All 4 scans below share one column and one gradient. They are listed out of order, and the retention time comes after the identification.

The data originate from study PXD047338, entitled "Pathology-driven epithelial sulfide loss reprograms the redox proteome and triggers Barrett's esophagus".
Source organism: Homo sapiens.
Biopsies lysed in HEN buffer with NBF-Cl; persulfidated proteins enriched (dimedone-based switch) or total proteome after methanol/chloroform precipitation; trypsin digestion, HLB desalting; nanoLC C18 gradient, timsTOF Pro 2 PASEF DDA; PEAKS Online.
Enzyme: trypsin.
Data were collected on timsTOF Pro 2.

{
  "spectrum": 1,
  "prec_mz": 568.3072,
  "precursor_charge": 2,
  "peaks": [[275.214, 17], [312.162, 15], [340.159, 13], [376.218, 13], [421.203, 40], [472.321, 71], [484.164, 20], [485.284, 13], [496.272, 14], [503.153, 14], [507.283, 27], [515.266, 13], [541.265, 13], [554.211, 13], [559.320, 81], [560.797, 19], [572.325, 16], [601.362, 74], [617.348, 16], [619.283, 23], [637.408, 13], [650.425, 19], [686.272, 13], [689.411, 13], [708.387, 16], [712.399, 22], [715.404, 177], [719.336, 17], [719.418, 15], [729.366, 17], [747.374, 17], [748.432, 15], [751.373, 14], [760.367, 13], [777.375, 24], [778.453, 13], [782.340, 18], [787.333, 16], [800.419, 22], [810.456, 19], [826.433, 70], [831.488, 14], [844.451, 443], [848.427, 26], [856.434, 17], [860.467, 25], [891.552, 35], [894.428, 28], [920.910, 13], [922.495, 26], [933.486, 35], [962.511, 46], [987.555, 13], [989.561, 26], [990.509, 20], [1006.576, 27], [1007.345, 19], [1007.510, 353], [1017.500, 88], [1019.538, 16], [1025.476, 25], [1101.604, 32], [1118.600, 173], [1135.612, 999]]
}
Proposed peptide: KYEQEVALR
Confidence: confident
Fragment matches: b3 421.203 | y6 715.404 | b6 777.375 | y7-H2O 826.433 | y7 844.451 | b7 848.427 | y8 1007.510 | p 1135.612
Eluted at 34.5 min

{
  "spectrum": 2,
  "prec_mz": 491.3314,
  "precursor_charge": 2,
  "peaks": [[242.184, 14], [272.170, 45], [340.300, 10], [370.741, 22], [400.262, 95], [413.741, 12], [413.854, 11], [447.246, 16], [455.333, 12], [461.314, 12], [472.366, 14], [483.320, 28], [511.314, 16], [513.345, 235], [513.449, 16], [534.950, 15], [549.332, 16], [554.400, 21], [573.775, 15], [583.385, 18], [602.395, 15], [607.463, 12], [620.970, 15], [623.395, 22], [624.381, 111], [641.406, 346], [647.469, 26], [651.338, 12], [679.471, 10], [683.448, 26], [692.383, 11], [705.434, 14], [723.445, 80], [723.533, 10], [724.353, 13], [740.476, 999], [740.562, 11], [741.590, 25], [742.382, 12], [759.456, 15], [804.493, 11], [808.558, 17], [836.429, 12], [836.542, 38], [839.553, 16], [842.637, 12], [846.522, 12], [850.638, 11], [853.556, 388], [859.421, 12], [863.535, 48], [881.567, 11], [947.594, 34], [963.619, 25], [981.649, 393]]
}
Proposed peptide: KIVQLKPR
Confidence: confident
Fragment matches: b2 242.184 | y2 272.170 | y6^2 370.741 | y3 400.262 | y4 513.345 | y5-NH3 624.381 | y5 641.406 | y6-NH3 723.445 | y6 740.476 | y7-NH3 836.542 | y7 853.556 | p 981.649
Eluted at 16.5 min

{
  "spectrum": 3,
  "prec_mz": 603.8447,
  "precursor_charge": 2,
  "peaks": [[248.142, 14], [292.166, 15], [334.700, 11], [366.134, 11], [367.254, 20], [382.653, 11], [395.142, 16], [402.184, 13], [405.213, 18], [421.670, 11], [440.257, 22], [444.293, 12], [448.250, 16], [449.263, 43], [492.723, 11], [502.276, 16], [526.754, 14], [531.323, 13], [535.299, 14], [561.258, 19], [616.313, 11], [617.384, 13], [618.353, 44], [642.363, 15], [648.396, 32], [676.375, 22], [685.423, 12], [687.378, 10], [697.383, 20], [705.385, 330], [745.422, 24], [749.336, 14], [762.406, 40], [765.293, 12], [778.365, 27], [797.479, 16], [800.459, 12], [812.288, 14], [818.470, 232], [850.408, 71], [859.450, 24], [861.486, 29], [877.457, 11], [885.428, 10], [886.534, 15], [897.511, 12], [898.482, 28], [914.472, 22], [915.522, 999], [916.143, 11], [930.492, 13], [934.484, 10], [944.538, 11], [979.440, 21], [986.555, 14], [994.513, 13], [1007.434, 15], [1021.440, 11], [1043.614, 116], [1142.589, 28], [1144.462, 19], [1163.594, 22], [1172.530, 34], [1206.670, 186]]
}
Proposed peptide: YKPLSSSAVVR
Confidence: confident
Fragment matches: b2 292.166 | y4 444.293 | y9-H2O^2 449.263 | y5 531.323 | y6 618.353 | b6 676.375 | y7-H2O 687.378 | y7 705.385 | y8-H2O 800.459 | y8 818.470 | y9-H2O 897.511 | y9-NH3 898.482 | y9 915.522 | y10 1043.614
Eluted at 32.5 min

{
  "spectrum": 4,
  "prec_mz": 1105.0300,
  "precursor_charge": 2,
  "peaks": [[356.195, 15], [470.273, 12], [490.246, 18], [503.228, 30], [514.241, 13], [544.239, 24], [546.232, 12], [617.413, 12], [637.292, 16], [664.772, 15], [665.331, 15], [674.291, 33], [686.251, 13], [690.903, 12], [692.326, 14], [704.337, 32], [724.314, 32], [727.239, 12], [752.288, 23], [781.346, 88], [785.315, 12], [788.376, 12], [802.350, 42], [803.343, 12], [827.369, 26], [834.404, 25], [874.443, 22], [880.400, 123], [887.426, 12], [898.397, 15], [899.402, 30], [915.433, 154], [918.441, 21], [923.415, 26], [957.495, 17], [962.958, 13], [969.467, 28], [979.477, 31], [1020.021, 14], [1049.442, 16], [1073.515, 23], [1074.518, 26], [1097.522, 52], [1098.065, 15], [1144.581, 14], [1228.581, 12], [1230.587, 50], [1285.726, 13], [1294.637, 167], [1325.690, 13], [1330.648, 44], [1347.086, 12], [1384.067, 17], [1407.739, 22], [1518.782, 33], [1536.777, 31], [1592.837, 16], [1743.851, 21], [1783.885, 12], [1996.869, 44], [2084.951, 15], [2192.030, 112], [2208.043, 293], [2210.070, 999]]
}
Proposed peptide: VNAAM(+15.99)NGQLPFAVVGSM(+15.99)DEVK
Confidence: confident
Fragment matches: b4 356.195 | y4 490.246 | b5 503.228 | y5 637.292 | b7 674.291 | y6 724.314 | y7 781.346 | b8-NH3 785.315 | y15-NH3^2 788.376 | b8 802.350 | y8 880.400 | b9-NH3 898.397 | b9 915.433 | y17-H2O^2 918.441 | y18^2 962.958 | y9 979.477 | b12 1230.587 | y12 1294.637 | y13 1407.739
Eluted at 84.3 min